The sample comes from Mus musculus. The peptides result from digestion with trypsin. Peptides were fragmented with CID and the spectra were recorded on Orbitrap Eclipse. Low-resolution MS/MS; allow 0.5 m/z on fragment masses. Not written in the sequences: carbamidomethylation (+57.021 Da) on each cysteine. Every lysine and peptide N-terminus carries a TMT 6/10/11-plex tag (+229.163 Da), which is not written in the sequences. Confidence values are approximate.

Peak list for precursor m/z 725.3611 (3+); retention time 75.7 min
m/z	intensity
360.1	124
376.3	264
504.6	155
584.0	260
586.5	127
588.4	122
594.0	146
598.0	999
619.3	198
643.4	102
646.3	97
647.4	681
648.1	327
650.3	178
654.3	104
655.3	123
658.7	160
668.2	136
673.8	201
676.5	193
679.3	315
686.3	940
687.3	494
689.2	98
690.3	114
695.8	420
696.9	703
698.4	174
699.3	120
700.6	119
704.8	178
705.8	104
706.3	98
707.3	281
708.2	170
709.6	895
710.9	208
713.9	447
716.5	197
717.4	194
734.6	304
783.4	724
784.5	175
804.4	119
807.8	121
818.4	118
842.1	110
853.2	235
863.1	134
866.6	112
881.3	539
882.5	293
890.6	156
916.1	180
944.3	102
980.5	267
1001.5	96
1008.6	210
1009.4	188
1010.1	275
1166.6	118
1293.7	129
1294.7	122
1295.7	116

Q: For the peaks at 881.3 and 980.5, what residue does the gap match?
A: Spacing 99.2 -> valine (V), residue mass 99.1.

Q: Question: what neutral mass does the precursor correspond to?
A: Computed: 2173.061 Da. Method: (m/z − 1.00728) × 3.

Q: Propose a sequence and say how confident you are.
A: YYVQPQWVFDCVNAR
Confidence in the match: 0.99

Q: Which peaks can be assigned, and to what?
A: 360.1 is y3 | 584.0 is y9^2 | 598.0 is b7^2 | 619.3 is y5 | 647.4 is b8^2 | 648.1 is y10^2 | 655.3 is b3 | 783.4 is b4 | 784.5 is b4 iso1 | 881.3 is y7 | 980.5 is y8 | 1008.6 is b6 | 1166.6 is y9 | 1293.7 is b8 | 1294.7 is b8 iso1

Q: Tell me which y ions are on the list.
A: y3, y5, y7, y8, y9 and y10.

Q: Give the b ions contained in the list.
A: b3, b4, b6, b7 and b8.

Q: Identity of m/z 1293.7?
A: The ion b8 gives the peak at m/z 1293.7; it corresponds to the first 8 residues (YYVQPQWV), charge 1+.